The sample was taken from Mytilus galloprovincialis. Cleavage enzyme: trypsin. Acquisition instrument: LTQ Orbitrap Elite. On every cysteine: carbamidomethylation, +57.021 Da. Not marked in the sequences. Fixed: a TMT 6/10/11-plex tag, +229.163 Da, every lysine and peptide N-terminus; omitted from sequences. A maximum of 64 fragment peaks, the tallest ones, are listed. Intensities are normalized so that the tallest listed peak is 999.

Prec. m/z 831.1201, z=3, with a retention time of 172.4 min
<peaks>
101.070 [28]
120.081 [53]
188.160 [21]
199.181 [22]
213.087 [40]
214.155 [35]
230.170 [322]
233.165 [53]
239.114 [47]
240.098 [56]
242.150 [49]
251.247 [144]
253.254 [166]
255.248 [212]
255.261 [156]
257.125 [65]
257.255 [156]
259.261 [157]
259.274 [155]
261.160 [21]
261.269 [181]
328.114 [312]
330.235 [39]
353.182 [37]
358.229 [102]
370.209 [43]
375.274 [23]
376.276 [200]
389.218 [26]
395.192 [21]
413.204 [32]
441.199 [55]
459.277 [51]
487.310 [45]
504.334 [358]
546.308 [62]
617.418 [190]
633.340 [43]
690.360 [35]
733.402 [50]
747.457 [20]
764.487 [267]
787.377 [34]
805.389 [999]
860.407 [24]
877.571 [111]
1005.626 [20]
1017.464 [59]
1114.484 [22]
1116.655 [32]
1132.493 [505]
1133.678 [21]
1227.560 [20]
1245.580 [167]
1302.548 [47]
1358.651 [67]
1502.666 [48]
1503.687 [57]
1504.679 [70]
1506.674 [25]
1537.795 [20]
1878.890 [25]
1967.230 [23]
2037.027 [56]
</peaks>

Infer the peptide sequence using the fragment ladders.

For the precursor at m/z 831.1201 in charge state 3+, the neutral mass is 2490.338 Da.

Stepping through the y ions from the C-terminus, beginning from water plus a proton (19.018):
y1 376.276: +357.258 = K(+229.16)
y2 504.334: +128.058 = Q
y3 617.418: +113.084 = L/I
y4 764.487: +147.069 = F
y5 877.571: +113.084 = L/I
y6 1005.626: +128.055 = Q
y7 1133.678: +128.052 = Q
Last y ion to whole peptide (MH+): 1357.67 = an unread stretch

b series (read from the N-terminus; start 1.007, a proton):
b1 358.229: +357.222 = Q with the terminal +229.16
b2 459.277: +101.048 = T
b3 546.308: +87.031 = S
b4 633.340: +87.032 = S
b5 690.360: +57.020 = G
b6 805.389: +115.029 = D
b8 1017.464: +212.075 = a mass that would fit D + P
b9 1132.493: +115.029 = D
b10 1245.580: +113.087 = L/I
b11 1358.651: +113.071 = L/I

These steps get as far as QTSSGD(212.075 Da)DLLQQLFLQK, leaving the gaps open. I and L are not distinguished.

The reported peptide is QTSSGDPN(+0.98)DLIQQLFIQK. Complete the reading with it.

212.075: PN(+0.98), 212.080 by calculation
The whole peptide comes to 2490.337 Da, against 2490.338 measured.

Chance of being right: 0.98
Ions assigned: immonium Q (101.070) | immonium F (120.081) | int DP (213.087) | int IQ-CO (214.155) | cleaved tag (230.170) | int LF-CO (233.165) | int IQ (242.150) | int QQ (257.125) | int LF (261.160) | int DPN(+0.98) (328.114) | a1 (330.235) | b1 (358.229) | int IQQ (370.209) | y1 (376.276) | int QLF (389.218) | int PN(+0.98)DL (441.199) | b2 (459.277) | y2-NH3 (487.310) | y2 (504.334) | b3 (546.308) | y3 (617.418) | b4 (633.340) | b5 (690.360) | y4-NH3 (747.457) | y4 (764.487) | b6-H2O (787.377) | b6 (805.389) | y5 (877.571) | y6 (1005.626) | b8 (1017.464) | b9-H2O (1114.484) | y7-NH3 (1116.655) | b9 (1132.493) | y7 (1133.678) | b10-H2O (1227.560) | b10 (1245.580) | b11 (1358.651)